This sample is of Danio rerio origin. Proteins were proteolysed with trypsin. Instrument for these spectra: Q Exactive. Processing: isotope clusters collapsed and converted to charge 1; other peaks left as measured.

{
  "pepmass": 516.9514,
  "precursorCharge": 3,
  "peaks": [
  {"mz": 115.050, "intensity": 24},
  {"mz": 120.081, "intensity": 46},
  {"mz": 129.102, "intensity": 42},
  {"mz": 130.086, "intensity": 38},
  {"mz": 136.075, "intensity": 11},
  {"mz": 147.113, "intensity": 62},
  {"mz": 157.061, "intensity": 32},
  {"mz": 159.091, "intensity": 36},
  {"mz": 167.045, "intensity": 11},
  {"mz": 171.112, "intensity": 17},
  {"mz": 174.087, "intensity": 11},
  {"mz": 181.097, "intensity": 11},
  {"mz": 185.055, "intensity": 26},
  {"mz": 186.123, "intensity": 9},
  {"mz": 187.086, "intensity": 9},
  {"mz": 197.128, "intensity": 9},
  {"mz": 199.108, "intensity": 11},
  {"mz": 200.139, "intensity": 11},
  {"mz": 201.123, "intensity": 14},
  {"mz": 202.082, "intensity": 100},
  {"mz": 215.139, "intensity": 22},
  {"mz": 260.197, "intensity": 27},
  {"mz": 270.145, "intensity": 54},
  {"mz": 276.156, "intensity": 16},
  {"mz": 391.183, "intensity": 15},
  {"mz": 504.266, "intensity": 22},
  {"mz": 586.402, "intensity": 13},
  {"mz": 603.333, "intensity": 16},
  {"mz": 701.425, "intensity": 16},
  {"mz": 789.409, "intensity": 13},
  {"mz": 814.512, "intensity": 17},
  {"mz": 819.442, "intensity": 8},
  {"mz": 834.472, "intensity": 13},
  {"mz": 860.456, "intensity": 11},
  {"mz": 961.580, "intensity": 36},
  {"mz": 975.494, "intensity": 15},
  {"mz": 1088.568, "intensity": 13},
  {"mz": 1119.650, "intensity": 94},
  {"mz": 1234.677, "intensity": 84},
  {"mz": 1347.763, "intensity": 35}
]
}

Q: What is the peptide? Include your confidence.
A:
1. SNIDGTFLDRGILK	0.99

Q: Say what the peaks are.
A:
120.081,immonium F
129.102,y1-H2O
130.086,y1-NH3
147.113,y1
171.112,int GI
174.087,a2
185.055,b2-NH3
202.082,b2
260.197,y2
586.402,y5
701.425,y6
814.512,y7
961.580,y8
1119.650,y10
1234.677,y11
1347.763,y12

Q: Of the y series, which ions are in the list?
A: y1, y2, y5, y6, y7, y8, y10, y11 and y12.